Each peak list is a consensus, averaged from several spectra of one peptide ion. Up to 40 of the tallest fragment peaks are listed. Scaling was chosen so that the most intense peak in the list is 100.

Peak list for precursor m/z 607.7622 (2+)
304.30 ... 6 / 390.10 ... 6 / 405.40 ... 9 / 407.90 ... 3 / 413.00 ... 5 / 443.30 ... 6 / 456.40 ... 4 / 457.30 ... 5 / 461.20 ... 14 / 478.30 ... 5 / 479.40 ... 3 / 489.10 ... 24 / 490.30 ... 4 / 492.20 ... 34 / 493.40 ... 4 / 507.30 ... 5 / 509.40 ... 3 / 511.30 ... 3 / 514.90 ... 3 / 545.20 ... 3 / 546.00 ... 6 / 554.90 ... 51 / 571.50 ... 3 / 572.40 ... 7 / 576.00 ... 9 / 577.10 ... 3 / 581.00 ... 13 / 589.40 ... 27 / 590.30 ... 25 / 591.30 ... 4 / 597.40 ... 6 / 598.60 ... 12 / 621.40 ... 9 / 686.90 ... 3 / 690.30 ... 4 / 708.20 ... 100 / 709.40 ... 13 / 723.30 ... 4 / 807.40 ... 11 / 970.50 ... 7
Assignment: EDYVSESTER
How sure: high, 99%
Chemical formula: C49H75N13O23; Intensity explained: 51%; Protein match: Paired amphipathic helix protein pst1 (pst1, Q09750); Residues: 937-946; Taxon: Schizosaccharomyces pombe
Matched peaks: 304.30 y2 | 390.10 b3-H2O | 405.40 y3 | 489.10 b4-H2O | 490.30 b4-H2O 13C | 492.20 y4 | 493.40 y4 13C | 507.30 b4 | 598.60 prec-H2O++ | 621.40 y5 | 690.30 y6-H2O | 708.20 y6 | 723.30 b6 | 807.40 y7 | 970.50 y8

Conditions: The sample was obtained from Schizosaccharomyces pombe. Precursors were fragmented using CID. Fragments were measured at unit resolution, so match them within 0.5 m/z.